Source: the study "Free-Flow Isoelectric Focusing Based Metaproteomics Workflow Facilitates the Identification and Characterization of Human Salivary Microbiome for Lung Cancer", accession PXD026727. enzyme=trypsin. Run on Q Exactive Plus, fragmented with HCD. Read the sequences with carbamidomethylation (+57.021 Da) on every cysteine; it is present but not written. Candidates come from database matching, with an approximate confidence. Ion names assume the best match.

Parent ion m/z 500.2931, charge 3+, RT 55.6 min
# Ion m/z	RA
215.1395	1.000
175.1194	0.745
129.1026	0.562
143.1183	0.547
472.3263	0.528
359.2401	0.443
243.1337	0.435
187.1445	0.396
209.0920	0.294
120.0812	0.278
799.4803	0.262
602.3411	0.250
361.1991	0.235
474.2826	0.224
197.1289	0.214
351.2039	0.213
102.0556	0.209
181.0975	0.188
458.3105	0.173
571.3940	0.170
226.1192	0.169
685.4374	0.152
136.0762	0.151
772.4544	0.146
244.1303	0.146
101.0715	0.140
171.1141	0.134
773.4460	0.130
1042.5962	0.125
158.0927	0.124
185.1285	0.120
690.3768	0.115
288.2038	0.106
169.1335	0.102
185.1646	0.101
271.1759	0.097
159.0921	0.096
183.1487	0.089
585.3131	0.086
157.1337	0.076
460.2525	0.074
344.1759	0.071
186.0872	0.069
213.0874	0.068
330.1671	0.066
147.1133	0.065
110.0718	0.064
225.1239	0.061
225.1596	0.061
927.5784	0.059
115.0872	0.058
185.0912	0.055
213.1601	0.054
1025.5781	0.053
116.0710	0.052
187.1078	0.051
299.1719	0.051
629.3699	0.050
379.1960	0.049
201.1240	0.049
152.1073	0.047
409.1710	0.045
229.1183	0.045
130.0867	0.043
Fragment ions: immonium E (102.0556), y1-NH3 (158.0927), y1 (175.1194), a2 (215.1395), b2-H2O (225.1239), b2 (243.1337), y2-NH3 (271.1759), y2 (288.2038), internal TLD (330.1671), y3 (359.2401), y4 (472.3263), y5 (571.3940), y6 (685.4374), y7 (799.4803), y8 (927.5784), y9-NH3 (1025.5781), y9 (1042.5962)
Ranked matches: {"LETLDKNNVLAIR": "99%"}
Chemical formula: C65H115N19O21; Calculated mass: 1497.8515 Da; Matched intensity: 42%; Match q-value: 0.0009